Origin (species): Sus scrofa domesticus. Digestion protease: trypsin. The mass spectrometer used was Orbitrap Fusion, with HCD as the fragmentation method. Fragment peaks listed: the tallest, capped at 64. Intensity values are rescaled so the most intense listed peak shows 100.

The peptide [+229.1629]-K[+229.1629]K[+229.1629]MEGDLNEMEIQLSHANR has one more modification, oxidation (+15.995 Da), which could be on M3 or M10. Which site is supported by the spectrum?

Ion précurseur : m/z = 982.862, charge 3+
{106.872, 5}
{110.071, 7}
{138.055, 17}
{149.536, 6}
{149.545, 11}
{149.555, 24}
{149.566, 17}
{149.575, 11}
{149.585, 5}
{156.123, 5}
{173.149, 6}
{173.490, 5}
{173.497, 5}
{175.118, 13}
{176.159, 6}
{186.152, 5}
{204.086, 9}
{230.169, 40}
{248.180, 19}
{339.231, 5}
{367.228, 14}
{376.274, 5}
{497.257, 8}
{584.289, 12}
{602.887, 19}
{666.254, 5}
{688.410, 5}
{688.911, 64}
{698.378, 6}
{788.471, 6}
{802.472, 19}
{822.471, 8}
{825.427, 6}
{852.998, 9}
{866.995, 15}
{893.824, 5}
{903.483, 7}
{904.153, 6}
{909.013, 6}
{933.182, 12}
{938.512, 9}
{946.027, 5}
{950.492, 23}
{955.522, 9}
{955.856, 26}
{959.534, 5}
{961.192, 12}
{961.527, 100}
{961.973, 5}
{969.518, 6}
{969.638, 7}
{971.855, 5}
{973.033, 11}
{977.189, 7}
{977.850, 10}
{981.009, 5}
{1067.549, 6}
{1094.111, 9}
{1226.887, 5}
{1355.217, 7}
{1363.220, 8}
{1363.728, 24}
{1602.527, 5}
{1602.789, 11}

Modification site M10, peptide [+229.1629]-K[+229.1629]K[+229.1629]MEGDLNEM[+15.9949]EIQLSHANR. Supporting ion data: b4^2 at 602.887, b6^2 at 688.911 and b8^2 at 802.472. Fit: M10, not M3.

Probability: 0.99
Annotation:
961.527: prec-CH4SO^3
688.911: b6^2
230.169: cleaved tag
802.472: b8^2
602.887: b4^2
866.995: b9^2
175.118: y1
584.289: y5
938.512: y8
497.257: y4
977.189: prec-NH3^3
110.071: imm(H)
825.427: y7
1067.549: y9